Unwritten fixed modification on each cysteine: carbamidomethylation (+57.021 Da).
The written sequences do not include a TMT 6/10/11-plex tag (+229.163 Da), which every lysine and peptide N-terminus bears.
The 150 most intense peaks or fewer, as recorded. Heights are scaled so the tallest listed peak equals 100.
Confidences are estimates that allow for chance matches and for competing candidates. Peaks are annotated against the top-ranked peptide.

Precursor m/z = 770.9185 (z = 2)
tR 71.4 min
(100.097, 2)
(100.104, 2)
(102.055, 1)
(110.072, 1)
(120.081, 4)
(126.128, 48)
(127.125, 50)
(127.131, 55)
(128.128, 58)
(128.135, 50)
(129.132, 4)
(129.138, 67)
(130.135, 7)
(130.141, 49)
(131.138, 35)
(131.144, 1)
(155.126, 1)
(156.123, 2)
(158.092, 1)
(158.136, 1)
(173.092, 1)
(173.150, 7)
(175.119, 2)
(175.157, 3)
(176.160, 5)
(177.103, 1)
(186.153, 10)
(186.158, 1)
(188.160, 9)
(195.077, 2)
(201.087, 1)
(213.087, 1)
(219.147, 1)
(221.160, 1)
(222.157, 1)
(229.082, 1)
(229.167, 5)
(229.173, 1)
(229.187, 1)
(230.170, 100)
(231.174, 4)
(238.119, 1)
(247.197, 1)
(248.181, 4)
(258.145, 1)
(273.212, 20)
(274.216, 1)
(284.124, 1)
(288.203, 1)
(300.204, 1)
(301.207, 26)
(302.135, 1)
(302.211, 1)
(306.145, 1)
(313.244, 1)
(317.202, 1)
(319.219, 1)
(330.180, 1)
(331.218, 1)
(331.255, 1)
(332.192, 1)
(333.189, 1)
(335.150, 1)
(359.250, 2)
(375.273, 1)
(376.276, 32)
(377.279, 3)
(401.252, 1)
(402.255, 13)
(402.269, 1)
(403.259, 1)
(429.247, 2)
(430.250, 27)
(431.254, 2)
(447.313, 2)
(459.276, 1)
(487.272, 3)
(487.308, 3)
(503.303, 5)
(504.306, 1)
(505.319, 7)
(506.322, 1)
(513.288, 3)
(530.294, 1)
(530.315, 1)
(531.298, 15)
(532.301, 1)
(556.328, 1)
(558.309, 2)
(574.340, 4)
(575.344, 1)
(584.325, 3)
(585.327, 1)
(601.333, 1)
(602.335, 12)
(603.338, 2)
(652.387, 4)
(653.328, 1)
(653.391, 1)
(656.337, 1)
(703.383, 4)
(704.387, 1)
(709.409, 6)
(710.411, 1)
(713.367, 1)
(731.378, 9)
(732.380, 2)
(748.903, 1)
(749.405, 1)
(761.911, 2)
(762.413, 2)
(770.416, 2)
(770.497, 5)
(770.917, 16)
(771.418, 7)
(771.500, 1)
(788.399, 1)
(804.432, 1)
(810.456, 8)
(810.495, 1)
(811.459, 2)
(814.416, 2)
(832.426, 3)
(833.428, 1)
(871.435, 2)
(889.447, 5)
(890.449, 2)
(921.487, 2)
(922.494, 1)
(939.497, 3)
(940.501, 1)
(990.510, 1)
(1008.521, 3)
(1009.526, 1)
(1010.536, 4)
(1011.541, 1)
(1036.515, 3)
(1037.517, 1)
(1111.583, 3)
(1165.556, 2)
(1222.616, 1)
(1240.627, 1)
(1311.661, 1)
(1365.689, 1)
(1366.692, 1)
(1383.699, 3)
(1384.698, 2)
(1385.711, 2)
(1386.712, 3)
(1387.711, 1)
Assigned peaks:
  376.276 y1
  505.319 y2
  652.387 y3
  709.409 y4
  810.456 y5
  939.497 y6
  1010.536 y7
  1111.583 y8
  1240.627 y9
  301.207 b1
  430.250 b2
  531.298 b3
  602.335 b4
  731.378 b5
  832.426 b6
  889.447 b7
  1036.515 b8
  1165.556 b9
  359.250 y1-17
  487.308 y2-18
  921.487 y6-18
  1222.616 y9-18
  513.288 b3-18
  584.325 b4-18
  713.367 b5-18
  814.416 b6-18
  871.435 b7-18
  273.212 a1
  402.255 a2
  503.303 a3
  574.340 a4
  703.383 a5
  804.432 a6
  1008.521 a8
  761.911 precursor-18(2+)
  770.917 precursor(2+)
  173.092 TA internal
  201.087 AE internal
  284.124 ETA-18 internal
  302.135 ETA internal
  306.145 TGF internal
  102.055 imm(E)
  120.081 imm(F)
  230.170 intact tag
  126.128 reporter ion
  127.125 reporter ion
  127.131 reporter ion
  128.128 reporter ion
  128.135 reporter ion
  129.132 reporter ion
  129.138 reporter ion
  130.135 reporter ion
  130.141 reporter ion
  131.138 reporter ion
  131.144 reporter ion
  231.174 intact tag iso1
  274.216 a1 iso1
  302.211 b1 iso1
  377.279 y1 iso1
  403.259 a2 iso1
  431.254 b2 iso1
  504.306 a3 iso1
  506.322 y2 iso1
  532.301 b3 iso1
  575.344 a4 iso1
  585.327 b4-18 iso1
  603.338 b4 iso1
  653.391 y3 iso1
  704.387 a5 iso1
  710.411 y4 iso1
  732.380 b5 iso1
  762.413 precursor-18(2+) iso1
  771.418 precursor(2+) iso1
  811.459 y5 iso1
  833.428 b6 iso1
  890.449 b7 iso1
  922.494 y6-18 iso1
  940.501 y6 iso1
  1009.526 a8 iso1
  1011.541 y7 iso1
  1037.517 b8 iso1
Best candidate: AETAETGFEK
ID confidence: 99%
Other contenders: none
Theoretical neutral mass: 1539.8186 Da
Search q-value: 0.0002
Precursor neutral mass: 1539.822 Da

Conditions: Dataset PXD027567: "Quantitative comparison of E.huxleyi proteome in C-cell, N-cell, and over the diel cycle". Sample species: Emiliania huxleyi. The sample was digested using trypsin. Which instrument and fragmentation? Q Exactive HF and HCD.